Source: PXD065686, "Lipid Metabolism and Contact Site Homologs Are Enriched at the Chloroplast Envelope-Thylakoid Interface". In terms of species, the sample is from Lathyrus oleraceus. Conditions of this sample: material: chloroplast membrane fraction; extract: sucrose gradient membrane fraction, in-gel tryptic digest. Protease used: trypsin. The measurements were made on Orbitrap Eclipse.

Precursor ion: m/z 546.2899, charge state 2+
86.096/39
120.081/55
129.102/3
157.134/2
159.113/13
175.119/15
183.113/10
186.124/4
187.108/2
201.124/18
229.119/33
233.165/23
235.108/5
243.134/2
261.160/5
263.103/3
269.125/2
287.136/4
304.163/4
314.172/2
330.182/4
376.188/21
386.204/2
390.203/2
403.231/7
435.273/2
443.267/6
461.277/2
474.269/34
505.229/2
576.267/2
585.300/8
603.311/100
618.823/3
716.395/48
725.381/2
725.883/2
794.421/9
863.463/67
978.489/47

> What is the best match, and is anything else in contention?
IDFIEAVER (confidence 99%)

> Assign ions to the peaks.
{"immonium L/I": 86.096, "immonium F": 120.081, "y1": 175.119, "a2": 201.124, "b2": 229.119, "int. FI-CO": 233.165, "int. DF-CO": 235.108, "int. IE": 243.134, "int. FI": 261.160, "int. DF": 263.103, "y2-NH3": 287.136, "y2": 304.163, "int. IEA": 314.172, "b3": 376.188, "y3-NH3": 386.204, "int. FIE": 390.203, "y3": 403.231, "y4": 474.269, "int. DFIE": 505.229, "y5-H2O": 585.300, "y5": 603.311, "y6": 716.395, "y7": 863.463, "y8": 978.489}

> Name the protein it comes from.
ATP-dependent zinc metalloprotease FTSH 7 (KIW84_011674, A0A9D5BFK3, Pisum sativum), residues 558 to 566.

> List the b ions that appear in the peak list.
b2 and b3.

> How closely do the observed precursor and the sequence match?
The computed m/z is 546.2902; the error is therefore -0.6 ppm.